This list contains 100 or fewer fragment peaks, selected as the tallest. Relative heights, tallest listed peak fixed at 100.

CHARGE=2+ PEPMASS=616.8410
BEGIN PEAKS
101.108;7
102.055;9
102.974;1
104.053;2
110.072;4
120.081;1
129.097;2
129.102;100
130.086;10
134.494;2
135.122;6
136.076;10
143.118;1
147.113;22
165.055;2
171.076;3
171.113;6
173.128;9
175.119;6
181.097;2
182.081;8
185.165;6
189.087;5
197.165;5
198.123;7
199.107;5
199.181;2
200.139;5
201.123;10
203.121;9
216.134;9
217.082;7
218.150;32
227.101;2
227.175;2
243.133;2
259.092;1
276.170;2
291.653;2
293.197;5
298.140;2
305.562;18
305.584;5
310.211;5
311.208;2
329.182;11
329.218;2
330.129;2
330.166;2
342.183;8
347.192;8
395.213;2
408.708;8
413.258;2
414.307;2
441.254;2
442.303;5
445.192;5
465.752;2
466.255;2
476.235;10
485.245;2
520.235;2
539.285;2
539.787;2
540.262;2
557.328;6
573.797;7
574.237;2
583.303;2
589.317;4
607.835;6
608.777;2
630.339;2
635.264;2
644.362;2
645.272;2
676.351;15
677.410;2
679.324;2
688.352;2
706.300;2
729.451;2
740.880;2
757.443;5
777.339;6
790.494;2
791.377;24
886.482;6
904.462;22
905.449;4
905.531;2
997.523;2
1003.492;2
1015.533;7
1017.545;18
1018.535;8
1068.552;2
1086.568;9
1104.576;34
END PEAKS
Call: KSLLN[Deamidated]SLEEAK (99%)
Mods: deamidation on N5; Formula: C53H93N13O20; Calculated mass: 1231.6660 Da; Precursor mass error: +1.2 ppm; Cleavages seen: 10 of 10; Protein match: Clusterin (Clu, Q06890); Protein positions: 67-77; Taxon: Mus musculus; Measured neutral mass: 1231.667 Da; Order taken from the database: none
Fragment assignments:
m/z 147.11: y1+
m/z 218.15: y2+
m/z 347.19: y3+
m/z 476.24: y4+
m/z 589.32: y5+
m/z 676.35: y6+
m/z 791.38: y7+
m/z 904.46: y8+
m/z 1017.55: y9+
m/z 1104.58: y10+
m/z 216.13: b2+
m/z 329.22: b3+
m/z 442.30: b4+
m/z 557.33: b5+
m/z 644.36: b6+
m/z 757.44: b7+
m/z 886.48: b8+
m/z 1015.53: b9+
m/z 1086.57: b10+
m/z 129.10: y1-H2O+
m/z 130.09: y1-NH3+
m/z 200.14: y2-H2O+
m/z 201.12: y2-NH3+
m/z 329.18: y3-H2O+
m/z 330.17: y3-NH3+
m/z 198.12: b2-H2O+
m/z 199.11: b2-NH3+
m/z 311.21: b3-H2O+
m/z 997.52: b9-H2O+
m/z 1068.55: b10-H2O+
m/z 101.11: a1+
m/z 414.31: a4+
m/z 729.45: a7+
m/z 607.84: precursor-H2O++
m/z 199.18: internal-LL-CO
m/z 227.18: internal-LL
m/z 243.13: internal-LE
m/z 259.09: internal-EE
m/z 330.13: internal-EEA
m/z 445.19: internal-N[Deamidated]SLE
m/z 102.06: E immonium

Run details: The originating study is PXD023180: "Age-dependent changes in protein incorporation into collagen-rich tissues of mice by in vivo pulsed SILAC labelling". Origin (species): Mus musculus. The sample: treatment: pulsed SILAC heavy lysine diet. Digested with trypsin. Peptides were fragmented with HCD.